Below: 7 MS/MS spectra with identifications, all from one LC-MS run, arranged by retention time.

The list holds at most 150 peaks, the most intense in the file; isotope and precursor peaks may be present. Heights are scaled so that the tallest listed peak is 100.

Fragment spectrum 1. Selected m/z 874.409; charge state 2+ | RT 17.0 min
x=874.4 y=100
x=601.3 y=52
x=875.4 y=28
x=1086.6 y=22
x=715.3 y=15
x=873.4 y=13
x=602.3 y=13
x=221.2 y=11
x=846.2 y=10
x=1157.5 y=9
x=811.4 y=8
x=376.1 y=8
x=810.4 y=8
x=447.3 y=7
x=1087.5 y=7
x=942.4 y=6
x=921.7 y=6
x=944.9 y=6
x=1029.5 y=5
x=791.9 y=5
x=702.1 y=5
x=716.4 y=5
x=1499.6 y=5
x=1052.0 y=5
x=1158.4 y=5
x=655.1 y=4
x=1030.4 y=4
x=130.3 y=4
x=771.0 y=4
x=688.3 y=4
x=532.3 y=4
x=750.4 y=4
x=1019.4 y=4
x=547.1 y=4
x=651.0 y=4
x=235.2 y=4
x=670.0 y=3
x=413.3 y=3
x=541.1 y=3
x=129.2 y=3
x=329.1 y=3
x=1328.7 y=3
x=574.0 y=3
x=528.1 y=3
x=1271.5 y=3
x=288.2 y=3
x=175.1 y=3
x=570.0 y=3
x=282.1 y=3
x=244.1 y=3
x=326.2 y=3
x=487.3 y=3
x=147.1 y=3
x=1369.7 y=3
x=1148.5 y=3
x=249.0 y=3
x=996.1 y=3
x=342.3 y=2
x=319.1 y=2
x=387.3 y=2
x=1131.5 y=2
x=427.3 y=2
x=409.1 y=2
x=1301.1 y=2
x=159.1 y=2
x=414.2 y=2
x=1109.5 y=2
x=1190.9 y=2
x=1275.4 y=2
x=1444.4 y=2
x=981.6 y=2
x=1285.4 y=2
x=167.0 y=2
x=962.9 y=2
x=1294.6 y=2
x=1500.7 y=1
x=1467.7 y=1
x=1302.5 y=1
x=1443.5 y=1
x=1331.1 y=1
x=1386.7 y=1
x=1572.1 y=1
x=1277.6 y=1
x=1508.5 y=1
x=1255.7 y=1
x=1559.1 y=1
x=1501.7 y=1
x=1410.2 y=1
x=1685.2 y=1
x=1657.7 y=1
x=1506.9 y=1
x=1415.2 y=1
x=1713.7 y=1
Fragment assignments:
* 175.1 = y1 +R
* 319.1 = y3 +GS
* 376.1 = y4 +G
* 447.3 = y5 +A
* 601.3 = y7 +PG
* 715.3 = y8 +N
* 942.4 = y10 +NL
* 1029.5 = y11 +S
* 1086.6 = y12 +G
* 1157.5 = y13 +A
* 1271.5 = y14 +N
* 1328.7 = y15 +G
* 1499.6 = y18 +GGG
* 750.4 = y18++
* 249.0 = b2 +TF
* 244.1 = y2-H2O
* 487.3 = y6-NH3
* 810.4 = y9-H2O
* 811.4 = y9-NH3
* 288.2 = b3-H2O
* 221.2 = a2
* 602.3 = y7 13C
* 716.4 = y8 13C
* 1030.4 = y11 13C
* 1087.5 = y12 13C
* 1158.4 = y13 13C
* 1500.7 = y18 13C
Peptide: TFGGGGNAGSNLNPGAGGSR [0.99]

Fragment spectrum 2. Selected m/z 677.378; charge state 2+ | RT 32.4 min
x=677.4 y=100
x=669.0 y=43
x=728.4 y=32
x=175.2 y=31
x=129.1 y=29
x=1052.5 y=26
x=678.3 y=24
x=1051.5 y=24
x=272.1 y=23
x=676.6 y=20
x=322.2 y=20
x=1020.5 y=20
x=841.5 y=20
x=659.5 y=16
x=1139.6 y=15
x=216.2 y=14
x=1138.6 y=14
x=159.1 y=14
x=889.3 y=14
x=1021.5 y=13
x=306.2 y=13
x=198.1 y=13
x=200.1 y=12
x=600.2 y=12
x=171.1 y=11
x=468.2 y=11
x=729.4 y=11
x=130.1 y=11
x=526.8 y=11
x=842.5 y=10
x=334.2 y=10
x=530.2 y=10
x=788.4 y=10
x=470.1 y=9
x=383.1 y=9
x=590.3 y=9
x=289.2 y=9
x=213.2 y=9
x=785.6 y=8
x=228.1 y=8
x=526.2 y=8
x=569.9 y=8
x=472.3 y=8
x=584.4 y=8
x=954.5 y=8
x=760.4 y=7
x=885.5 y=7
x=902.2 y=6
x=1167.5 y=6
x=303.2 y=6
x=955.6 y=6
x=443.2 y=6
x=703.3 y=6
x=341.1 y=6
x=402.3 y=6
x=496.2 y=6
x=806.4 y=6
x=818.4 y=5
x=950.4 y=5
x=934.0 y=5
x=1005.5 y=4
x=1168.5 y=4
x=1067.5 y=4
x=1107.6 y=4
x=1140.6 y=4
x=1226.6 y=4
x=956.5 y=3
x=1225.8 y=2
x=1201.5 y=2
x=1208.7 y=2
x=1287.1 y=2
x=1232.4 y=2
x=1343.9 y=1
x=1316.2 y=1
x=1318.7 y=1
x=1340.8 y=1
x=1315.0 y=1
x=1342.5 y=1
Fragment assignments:
* 175.2 = y1 +R
* 272.1 = y2 +P
* 472.3 = y4 +TV
* 600.2 = y5 +Q
* 728.4 = y6 +Q
* 841.5 = y7 +I
* 954.5 = y8 +L
* 1051.5 = y9 +P
* 526.8 = y9++
* 1138.6 = y10 +S
* 569.9 = y10++
* 1225.8 = y11 +S
* 216.2 = b2 +QS
* 303.2 = b3 +S
* 1208.7 = y11-NH3
* 198.1 = b2-H2O
* 383.1 = b4-NH3
* 496.2 = b5-NH3
* 729.4 = y6 13C
* 842.5 = y7 13C
Peptide: QSSPLIQQTVPR [0.99]

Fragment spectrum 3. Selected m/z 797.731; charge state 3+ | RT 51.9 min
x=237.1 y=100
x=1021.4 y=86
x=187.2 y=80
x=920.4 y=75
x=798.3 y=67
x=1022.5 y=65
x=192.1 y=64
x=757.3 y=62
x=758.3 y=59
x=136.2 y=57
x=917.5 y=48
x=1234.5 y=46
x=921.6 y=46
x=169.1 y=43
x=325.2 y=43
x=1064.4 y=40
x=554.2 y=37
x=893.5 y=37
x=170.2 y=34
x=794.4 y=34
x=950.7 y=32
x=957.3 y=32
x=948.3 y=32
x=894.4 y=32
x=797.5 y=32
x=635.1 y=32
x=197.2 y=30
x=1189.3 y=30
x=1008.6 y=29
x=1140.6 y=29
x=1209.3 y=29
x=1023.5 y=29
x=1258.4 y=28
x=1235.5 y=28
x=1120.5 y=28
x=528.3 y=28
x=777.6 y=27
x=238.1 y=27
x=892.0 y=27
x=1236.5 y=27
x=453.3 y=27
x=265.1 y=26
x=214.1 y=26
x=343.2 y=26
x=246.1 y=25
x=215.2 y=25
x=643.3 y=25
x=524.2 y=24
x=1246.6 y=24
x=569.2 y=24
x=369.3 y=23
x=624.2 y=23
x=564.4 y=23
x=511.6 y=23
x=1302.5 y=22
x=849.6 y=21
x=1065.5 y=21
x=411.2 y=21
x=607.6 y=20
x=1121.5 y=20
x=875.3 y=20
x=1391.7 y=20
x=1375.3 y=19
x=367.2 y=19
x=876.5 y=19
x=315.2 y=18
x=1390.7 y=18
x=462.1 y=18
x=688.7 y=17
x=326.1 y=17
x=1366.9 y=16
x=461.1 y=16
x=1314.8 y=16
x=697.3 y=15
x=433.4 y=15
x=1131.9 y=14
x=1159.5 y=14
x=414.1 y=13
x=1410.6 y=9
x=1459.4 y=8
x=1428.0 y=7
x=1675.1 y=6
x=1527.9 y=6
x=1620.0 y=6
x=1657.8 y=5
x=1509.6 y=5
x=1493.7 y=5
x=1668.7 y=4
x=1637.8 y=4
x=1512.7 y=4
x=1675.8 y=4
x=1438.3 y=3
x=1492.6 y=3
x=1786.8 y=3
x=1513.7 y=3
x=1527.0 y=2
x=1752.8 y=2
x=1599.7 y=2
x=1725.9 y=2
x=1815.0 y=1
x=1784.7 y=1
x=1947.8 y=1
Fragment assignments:
* 528.3 = y4
* 643.3 = y5 +D
* 757.3 = y7 +GG
* 920.4 = y8 +Y
* 1021.4 = y9 +T
* 1120.5 = y10 +V
* 1234.5 = y11 +N
* 1390.7 = y13 +GV
* 1064.4 = y20++
* 265.1 = b2 +YT
* 461.1 = b4 +PV
* 875.3 = b17++
* 1657.8 = y16-NH3
* 237.1 = a2
* 136.2 = immonium Y
* 1022.5 = y9 13C
* 1121.5 = y10 13C
* 1235.5 = y11 13C
Peptide: YTPVQQGNLGVNVTYGGDHIMK [0.99]

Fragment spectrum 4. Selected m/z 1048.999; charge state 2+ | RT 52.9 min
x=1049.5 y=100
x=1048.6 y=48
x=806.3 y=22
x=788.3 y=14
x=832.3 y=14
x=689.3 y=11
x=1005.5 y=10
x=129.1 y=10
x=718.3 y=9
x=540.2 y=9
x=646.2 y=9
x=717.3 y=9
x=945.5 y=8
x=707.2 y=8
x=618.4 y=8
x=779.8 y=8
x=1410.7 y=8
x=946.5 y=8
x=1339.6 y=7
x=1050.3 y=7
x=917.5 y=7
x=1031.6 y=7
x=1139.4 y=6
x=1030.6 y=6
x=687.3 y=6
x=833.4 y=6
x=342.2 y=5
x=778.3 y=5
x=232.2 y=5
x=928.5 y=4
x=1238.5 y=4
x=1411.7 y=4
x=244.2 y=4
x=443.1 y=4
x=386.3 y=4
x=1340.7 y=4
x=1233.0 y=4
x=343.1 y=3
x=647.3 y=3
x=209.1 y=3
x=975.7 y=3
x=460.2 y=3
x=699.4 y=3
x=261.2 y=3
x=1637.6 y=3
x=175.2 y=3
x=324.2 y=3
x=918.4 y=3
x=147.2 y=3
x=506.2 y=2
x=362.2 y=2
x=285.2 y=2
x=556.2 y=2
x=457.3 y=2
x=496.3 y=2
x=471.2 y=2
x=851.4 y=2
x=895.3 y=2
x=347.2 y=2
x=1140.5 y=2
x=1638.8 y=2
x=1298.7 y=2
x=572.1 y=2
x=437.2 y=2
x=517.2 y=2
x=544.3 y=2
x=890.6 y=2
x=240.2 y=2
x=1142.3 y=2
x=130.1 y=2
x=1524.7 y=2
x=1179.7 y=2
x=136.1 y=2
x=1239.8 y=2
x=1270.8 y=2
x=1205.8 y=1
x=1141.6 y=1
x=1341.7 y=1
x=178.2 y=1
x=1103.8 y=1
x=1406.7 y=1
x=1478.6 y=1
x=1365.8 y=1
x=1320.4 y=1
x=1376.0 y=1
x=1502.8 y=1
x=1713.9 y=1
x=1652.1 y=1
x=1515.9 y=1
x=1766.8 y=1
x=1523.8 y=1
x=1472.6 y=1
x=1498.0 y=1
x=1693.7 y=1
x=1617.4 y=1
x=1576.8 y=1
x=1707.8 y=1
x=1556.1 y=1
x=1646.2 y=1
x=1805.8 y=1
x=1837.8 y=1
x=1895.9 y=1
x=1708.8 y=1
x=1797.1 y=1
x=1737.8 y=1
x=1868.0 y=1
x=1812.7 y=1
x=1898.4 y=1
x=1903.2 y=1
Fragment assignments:
* 232.2 = y2 +GR
* 347.2 = y3 +D
* 895.3 = y8
* 506.2 = y9++ +D
* 1139.4 = y10 +E
* 1238.5 = y11 +V
* 1339.6 = y12 +T
* 1410.7 = y13 +A
* 1523.8 = y14 +L
* 1766.8 = y16 +EN
* 687.3 = b6
* 544.3 = b10++
* 443.1 = b4-NH3
* 556.2 = b5-H2O
* 1298.7 = b12-H2O
* 1140.5 = y10 13C
* 1340.7 = y12 13C
* 1411.7 = y13 13C
Peptide: AMKENLATVEDNFSSIDGR [0.90]

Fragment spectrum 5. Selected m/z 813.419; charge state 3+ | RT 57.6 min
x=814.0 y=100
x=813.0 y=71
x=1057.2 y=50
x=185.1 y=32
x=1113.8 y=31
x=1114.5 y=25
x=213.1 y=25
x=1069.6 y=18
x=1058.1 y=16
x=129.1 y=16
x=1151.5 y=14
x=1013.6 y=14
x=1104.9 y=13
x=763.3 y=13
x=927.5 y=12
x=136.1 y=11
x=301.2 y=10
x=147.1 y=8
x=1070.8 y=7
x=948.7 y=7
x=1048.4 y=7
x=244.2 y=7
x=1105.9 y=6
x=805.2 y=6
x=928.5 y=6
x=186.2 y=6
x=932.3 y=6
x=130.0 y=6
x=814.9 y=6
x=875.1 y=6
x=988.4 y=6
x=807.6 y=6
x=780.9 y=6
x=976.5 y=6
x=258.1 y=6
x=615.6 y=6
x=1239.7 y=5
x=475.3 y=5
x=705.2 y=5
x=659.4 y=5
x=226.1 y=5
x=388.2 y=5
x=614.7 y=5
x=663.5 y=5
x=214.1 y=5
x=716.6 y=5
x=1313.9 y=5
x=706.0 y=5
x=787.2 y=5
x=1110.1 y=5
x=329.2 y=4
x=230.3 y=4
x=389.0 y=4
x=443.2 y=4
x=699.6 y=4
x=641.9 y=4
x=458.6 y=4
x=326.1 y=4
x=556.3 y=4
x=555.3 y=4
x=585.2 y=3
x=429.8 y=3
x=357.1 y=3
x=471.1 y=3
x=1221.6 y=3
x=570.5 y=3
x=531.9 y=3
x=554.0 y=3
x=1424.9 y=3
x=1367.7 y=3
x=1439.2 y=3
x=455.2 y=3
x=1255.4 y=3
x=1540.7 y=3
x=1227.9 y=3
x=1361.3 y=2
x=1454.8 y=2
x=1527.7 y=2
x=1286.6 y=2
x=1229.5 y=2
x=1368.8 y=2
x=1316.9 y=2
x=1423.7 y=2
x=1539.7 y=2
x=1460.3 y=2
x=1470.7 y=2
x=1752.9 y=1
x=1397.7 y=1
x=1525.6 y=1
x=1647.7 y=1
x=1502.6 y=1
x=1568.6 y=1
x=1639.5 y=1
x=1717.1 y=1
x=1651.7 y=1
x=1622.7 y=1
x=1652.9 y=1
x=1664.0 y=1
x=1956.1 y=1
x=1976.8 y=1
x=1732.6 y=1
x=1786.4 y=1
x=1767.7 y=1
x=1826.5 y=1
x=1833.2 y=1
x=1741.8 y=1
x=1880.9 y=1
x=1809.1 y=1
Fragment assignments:
* 147.1 = y1 +K
* 475.3 = y4 +KEA
* 659.4 = y6 +AI
* 1286.6 = y12
* 1423.7 = y13 +H
* 927.5 = y17++
* 1013.6 = y19++ +GD
* 1057.2 = y20++ +S
* 705.2 = y20+++
* 1113.8 = y21++ +I
* 213.1 = b2 +IV
* 326.1 = b3 +I
* 585.2 = b6 +SGD
* 129.1 = y1-H2O
* 329.2 = y3-H2O
* 875.1 = y16-H2O++
* 185.1 = a2
* 1104.9 = y21-H2O++ or y21-NH3++
* 807.6 = parent-H2O+++
Peptide: IVISGDSDIDHDEALAQAIKEAK [0.99]

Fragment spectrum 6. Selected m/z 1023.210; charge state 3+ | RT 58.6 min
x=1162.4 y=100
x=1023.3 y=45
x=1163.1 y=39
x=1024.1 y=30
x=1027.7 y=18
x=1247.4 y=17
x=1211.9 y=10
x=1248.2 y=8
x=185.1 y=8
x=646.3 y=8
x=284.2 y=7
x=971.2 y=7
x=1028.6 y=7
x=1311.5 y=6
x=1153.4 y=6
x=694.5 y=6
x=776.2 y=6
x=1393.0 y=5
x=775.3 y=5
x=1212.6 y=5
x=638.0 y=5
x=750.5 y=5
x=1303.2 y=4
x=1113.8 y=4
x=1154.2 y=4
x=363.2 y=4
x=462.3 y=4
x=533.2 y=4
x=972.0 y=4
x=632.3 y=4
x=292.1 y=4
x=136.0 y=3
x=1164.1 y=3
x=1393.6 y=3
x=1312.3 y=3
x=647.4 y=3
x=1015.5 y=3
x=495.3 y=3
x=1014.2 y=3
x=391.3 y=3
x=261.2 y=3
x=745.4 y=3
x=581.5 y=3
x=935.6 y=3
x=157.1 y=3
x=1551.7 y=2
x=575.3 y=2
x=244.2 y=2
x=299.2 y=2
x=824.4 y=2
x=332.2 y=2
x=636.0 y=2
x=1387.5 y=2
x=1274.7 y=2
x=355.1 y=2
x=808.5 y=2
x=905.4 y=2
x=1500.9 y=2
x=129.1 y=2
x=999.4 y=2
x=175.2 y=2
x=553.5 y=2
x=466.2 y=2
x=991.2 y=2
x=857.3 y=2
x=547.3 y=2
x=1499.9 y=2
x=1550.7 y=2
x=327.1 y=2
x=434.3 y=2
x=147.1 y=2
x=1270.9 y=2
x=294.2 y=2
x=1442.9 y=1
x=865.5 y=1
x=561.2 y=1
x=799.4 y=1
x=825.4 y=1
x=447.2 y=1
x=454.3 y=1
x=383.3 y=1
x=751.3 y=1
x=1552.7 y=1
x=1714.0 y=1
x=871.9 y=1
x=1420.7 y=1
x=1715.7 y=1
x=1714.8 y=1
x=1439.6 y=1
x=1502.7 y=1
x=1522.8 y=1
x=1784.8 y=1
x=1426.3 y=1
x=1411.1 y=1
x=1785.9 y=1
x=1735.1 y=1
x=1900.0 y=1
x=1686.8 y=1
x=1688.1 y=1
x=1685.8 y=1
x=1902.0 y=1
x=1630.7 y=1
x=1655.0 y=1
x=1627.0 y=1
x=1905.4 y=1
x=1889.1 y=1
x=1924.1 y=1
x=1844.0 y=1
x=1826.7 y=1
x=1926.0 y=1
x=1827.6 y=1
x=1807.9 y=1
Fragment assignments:
* 636.0 = y11++
* 750.5 = y13++ +TK
* 971.2 = y17++
* 1027.7 = y18++ +L
* 1113.8 = y20++ +GD
* 1162.4 = y21++ +P
* 775.3 = y21+++
* 1211.9 = y22++ +V
* 1247.4 = y23++ +A
* 1311.5 = y24++ +Q
* 1393.0 = y25++ +Y
* 185.1 = b2 +AI
* 284.2 = b3 +V
* 575.3 = b5 +YQ
* 646.3 = b6 +A
* 745.4 = b7 +V
* 824.4 = b8-H2O
* 1551.7 = b15-NH3
* 136.0 = immonium Y
* 647.4 = b6 13C
* 825.4 = b8-H2O 13C
* 1552.7 = b15-NH3 13C
Peptide: AIVYQAVPGDLPTQDTKPTEAYRPPALR [0.99]

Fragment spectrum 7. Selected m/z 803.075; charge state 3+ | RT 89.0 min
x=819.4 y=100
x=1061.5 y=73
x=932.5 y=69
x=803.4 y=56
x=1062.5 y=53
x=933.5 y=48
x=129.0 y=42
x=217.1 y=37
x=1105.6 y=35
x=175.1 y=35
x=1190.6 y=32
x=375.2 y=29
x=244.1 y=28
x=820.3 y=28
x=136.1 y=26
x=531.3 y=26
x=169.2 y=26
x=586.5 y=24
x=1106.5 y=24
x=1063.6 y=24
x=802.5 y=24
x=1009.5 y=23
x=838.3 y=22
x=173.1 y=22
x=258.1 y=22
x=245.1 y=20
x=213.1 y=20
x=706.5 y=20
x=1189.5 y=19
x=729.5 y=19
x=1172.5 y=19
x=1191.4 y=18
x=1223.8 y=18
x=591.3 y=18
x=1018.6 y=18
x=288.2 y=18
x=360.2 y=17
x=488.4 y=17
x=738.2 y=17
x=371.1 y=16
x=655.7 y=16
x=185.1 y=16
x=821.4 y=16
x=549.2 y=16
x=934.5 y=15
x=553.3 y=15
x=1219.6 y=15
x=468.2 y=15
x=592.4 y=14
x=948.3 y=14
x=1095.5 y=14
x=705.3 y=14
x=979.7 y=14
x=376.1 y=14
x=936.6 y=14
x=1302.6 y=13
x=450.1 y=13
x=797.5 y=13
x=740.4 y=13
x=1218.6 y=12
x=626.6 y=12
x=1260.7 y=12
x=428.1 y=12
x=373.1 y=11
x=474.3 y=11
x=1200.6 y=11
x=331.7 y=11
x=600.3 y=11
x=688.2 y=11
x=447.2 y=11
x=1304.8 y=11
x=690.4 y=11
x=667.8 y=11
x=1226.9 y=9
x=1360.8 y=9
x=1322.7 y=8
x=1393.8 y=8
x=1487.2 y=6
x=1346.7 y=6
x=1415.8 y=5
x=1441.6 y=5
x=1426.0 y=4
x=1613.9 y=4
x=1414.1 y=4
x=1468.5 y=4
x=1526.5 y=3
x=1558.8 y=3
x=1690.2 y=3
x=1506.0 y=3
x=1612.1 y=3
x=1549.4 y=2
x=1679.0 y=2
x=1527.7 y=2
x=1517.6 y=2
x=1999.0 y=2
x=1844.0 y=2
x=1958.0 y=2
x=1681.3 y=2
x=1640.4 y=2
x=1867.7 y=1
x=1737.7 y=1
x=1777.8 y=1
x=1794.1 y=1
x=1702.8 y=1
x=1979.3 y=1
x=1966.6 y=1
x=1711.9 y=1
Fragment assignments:
* 175.1 = y1 +R
* 288.2 = y2 +L
* 375.2 = y3 +S
* 488.4 = y4 +L
* 591.3 = y5 +C
* 705.3 = y6 +N
* 819.4 = y7 +N
* 932.5 = y8 +L
* 1061.5 = y9 +E
* 531.3 = y9++
* 1189.5 = y10 +Q
* 1302.6 = y11 +L
* 373.1 = b3 +LMQ
* 474.3 = b8++
* 1105.6 = b10 +TG
* 553.3 = b10++
* 1218.6 = b11 +L
* 1346.7 = b12 +Q
* 738.2 = b13++ +E
* 1702.8 = b15 +LN
* 586.5 = y10-H2O++
* 1200.6 = b11-H2O
* 729.5 = b13-H2O++
* 217.1 = a2
* 797.5 = parent-H2O+++
* 820.3 = y7 13C
* 933.5 = y8 13C
* 1062.5 = y9 13C
* 1106.5 = b10 13C
Peptide: LMQKPDFSTGLQELNNCLSLR [0.99]

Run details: The sample analysed here came from Xenopus laevis. Sample conditions: material: egg extract; extract: biotinylated H3.3 N-terminal tail peptide pull-down, streptavidin beads. The peptides result from digestion with trypsin. The instrument in this experiment was Orbitrap Fusion; ions were fragmented by HCD. Expect fragment mass errors of up to 0.5 m/z.